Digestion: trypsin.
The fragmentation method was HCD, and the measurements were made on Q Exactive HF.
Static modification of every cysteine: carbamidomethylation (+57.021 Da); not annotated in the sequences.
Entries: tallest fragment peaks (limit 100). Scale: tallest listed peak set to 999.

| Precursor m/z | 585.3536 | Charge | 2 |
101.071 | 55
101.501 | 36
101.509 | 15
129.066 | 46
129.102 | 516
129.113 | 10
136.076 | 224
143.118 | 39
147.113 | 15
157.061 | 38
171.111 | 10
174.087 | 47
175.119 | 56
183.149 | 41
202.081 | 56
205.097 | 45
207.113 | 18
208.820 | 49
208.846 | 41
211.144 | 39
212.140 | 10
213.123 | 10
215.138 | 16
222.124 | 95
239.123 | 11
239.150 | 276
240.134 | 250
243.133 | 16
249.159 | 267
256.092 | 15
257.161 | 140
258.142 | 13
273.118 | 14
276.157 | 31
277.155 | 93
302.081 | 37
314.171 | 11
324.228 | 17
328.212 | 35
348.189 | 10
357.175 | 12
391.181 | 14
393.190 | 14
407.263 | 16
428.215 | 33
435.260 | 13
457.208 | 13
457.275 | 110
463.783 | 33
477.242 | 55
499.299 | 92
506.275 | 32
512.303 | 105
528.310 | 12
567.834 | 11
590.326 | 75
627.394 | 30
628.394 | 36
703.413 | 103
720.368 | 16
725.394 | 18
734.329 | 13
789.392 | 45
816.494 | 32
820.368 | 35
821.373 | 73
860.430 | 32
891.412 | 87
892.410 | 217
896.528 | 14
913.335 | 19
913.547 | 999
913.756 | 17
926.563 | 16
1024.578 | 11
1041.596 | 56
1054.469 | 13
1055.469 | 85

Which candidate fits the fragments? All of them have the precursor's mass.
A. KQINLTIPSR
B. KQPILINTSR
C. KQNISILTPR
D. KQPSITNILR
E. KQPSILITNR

Answer: B
Compare the matched b and y ions: 5 for A, 9 for B, 5 for C, 6 for D and 6 for E.

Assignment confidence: 0.99
Peak assignments: 175.119 [y(1)], 477.242 [y(4)], 590.326 [y(5)], 703.413 [y(6)], 816.494 [y(7)], 913.547 [y(8)], 457.275 [y(8)^2+], 1041.596 [y(9)], 257.161 [b(2)], 896.528 [y(8)-17], 1024.578 [y(9)-17], 512.303 [y(9)-18^2+], 239.150 [b(2)-18], 240.134 [b(2)-17], 183.149 [internal PI-28], 211.144 [internal PI], 324.228 [internal PIL], 101.071 [immonium Q], 129.113 [immonium R]
Likely also present: IYASNDLDEK/2 at m/z 584.28, with 147.113 [y(1)], 276.157 [y(2)], 277.155 [b(2)], 348.189 [b(3)], 391.181 [y(3)], 820.368 [y(7)], 892.410 [b(8)], 1054.469 [y(9)]